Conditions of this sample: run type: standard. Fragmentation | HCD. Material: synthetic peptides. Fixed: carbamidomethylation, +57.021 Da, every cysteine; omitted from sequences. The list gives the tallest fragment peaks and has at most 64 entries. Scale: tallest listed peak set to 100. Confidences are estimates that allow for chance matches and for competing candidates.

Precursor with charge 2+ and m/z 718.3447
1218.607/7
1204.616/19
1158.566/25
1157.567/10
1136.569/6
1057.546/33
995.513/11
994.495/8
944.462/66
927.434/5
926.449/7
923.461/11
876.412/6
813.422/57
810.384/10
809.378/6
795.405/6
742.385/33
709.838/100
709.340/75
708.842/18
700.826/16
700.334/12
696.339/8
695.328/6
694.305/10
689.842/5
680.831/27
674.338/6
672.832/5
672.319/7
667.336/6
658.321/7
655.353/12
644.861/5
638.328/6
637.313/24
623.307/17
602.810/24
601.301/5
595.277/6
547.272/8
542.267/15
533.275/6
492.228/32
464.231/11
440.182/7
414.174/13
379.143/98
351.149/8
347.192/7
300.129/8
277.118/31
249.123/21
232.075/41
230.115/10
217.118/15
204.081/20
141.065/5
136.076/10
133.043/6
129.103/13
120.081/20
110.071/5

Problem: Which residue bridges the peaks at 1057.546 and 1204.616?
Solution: Taking the difference yields 147.070, in agreement with phenylalanine (F), residue mass 147.068.

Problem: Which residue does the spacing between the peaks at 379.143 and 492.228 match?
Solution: A difference of 113.085 is observed; it matches leucine or isoleucine (L/I), residue mass 113.084.

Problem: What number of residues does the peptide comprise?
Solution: The peptide has 13 residues.

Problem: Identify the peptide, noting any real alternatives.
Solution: CAFLMASLKNHSG 0.99

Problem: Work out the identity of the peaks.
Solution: y3 (300.13), y4 (414.17), y5 (542.27), y6 (655.35), y7 (742.39), y8 (813.42), y9 (944.46), y10 (1057.55), y11 (1204.62), y11 2+ (602.81), y12 2+ (638.33), b2 (232.08), b3 (379.14), b4 (492.23), b6 (694.31), b10 (1136.57), b11 2+ (637.31), b12 2+ (680.83), y8-H2O (795.41), y9-H2O (926.45), y9-NH3 (927.43), b8-H2O (876.41), b12-NH3 2+ (672.32), a1 (133.04), a2 (204.08), a3 (351.15), a4 (464.23), precursor-H2O 2+ (709.34), precursor-NH3 2+ (709.84), Imm-H (110.07), Imm-F (120.08)